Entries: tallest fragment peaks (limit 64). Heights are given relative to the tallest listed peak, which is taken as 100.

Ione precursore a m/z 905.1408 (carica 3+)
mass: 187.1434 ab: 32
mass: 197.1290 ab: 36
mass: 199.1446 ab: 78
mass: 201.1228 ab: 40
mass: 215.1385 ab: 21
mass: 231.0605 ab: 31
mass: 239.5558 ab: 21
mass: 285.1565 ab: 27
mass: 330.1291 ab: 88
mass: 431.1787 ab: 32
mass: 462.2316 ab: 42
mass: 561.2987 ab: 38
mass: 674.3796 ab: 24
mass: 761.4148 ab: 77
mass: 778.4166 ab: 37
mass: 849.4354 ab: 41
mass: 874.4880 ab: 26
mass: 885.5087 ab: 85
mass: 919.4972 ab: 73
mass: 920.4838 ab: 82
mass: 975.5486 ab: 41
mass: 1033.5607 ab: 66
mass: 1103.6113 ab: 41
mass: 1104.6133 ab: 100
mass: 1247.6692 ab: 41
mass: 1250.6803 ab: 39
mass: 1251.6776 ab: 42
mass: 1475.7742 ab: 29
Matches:
1) DDVTPVLTGVQLEVSGQTLSLVATDR (fairly confident)
Mods: none
Formula: C116H197N31O43
Precursor mass error: -6.5 ppm
Bond coverage: 12 of 25
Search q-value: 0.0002
Measured neutral mass: 2712.401 Da
Ion assignments:
- 462.23: y4
- 561.30: y5
- 674.38: y6
- 761.41: y7
- 874.49: y8
- 975.55: y9
- 1103.61: y10
- 1247.67: y12
- 1475.77: y14
- 231.06: b2
- 330.13: b3
- 431.18: b4
- 285.16: int GVQ

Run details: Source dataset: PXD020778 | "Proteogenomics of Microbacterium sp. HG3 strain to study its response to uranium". Species: Microbacterium sp. Experimental condition: strain: HG3. Proteins were digested with trypsin. Instrument = Q Exactive HF.